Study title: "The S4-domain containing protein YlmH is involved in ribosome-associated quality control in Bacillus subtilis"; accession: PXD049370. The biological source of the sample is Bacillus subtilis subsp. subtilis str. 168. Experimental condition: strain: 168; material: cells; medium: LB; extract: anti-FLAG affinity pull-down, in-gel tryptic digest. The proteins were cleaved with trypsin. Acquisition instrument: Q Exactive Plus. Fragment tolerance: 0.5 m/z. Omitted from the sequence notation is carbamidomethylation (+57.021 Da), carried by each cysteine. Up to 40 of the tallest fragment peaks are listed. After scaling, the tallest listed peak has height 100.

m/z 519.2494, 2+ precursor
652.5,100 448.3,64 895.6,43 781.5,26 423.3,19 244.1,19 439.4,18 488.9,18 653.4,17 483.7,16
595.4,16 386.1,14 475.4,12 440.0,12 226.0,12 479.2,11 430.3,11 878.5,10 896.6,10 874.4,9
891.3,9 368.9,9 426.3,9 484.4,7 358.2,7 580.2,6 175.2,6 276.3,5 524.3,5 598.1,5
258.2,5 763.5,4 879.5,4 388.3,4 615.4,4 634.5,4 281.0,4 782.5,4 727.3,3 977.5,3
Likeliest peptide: AANEGATFEK
Estimated probability: 0.99
Modifications: none
Matched intensity: 73%
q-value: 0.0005
Protein match: GTP pyrophosphokinase (relA, O54408)
Residues: 351-360
Neutral mass: 1036.484 Da
Stretches of unproven order: E9-K10
Peak identities: 652.5 = y6 | 448.3 = y8++ | 895.6 = y8 | 781.5 = y7 | 423.3 = y3 | 439.4 = y8-H2O++ | 653.4 = y6 isotope | 483.7 = y9++ | 595.4 = y5 | 386.1 = b4 | 878.5 = y8-NH3 | 896.6 = y8 isotope | 874.4 = b9-NH3 | 426.3 = b5-NH3 | 358.2 = a4 | 276.3 = y2 | 524.3 = y4 | 258.2 = y2-H2O | 763.5 = y7-H2O | 879.5 = y8-NH3 isotope | 615.4 = b7 | 634.5 = y6-H2O | 782.5 = y7 isotope